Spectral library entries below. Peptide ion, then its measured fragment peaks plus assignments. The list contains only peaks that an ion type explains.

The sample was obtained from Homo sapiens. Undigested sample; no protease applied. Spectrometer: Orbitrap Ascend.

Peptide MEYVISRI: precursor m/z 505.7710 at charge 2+
(132.102 16) [y(1)]
(136.076 53) [immonium Y]
(233.095 29) [a(2)]
(261.091 30) [b(2)]
(375.235 18) [y(3)]
(424.155 13) [b(3)]
(488.320 39) [y(4)]
(587.388 34) [y(5)]
(750.451 100) [y(6)]
(879.498 26) [y(7)]
Confidence in the match: 99%

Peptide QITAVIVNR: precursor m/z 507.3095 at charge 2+
(175.120 7) [y(1)]
(214.155 23) [a(2)]
(224.139 9) [b(2)-18]
(242.150 7) [b(2)]
(272.135 3) [y(2)-17]
(289.163 4) [y(2)]
(326.171 12) [b(3)-17]
(388.231 17) [y(3)]
(396.226 3) [b(4)-18]
(397.208 14) [b(4)-17]
(496.278 5) [b(5)-17]
(501.315 45) [y(4)]
(583.355 3) [y(5)-17]
(600.383 34) [y(5)]
(671.421 25) [y(6)]
(754.457 39) [y(7)-18]
(772.470 100) [y(7)]
Confidence in the match: 99%

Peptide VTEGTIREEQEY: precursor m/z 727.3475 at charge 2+
(136.076 12) [immonium Y]
(173.129 39) [a(2)]
(182.082 17) [y(1)]
(183.113 9) [b(2)-18]
(201.124 17) [b(2)]
(293.114 21) [y(2)-18]
(312.155 16) [b(3)-18]
(421.173 7) [y(3)-18]
(627.800 10) [b(11)-18^2]
(853.369 22) [y(6)]
(966.450 20) [y(7)]
(1015.508 33) [b(9)]
(1067.504 16) [y(8)]
(1107.493 10) [y(9)-17]
(1115.569 13) [a(10)]
(1124.525 57) [y(9)]
(1143.567 56) [b(10)]
(1235.550 21) [y(10)-18]
(1253.560 100) [y(10)]
(1354.622 23) [y(11)]
Confidence in the match: 99%

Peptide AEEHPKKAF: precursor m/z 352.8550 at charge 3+
(110.071 63) [immonium H]
(120.081 62) [immonium F]
(166.087 31) [y(1)]
(173.092 100) [a(2)]
(183.113 10) [y(3)^2]
(201.087 22) [b(2)]
(237.123 10) [y(2)]
(295.687 16) [y(5)^2]
(365.220 38) [y(3)]
(378.141 40) [int(EEH-18)]
(396.152 18) [int(EEH)]
(425.289 30) [int(PKKA)]
(590.367 93) [y(5)]
(727.426 39) [y(6)]
(802.419 23) [b(7)-18]
(967.504 37) [y(8)-18]
Confidence in the match: 99%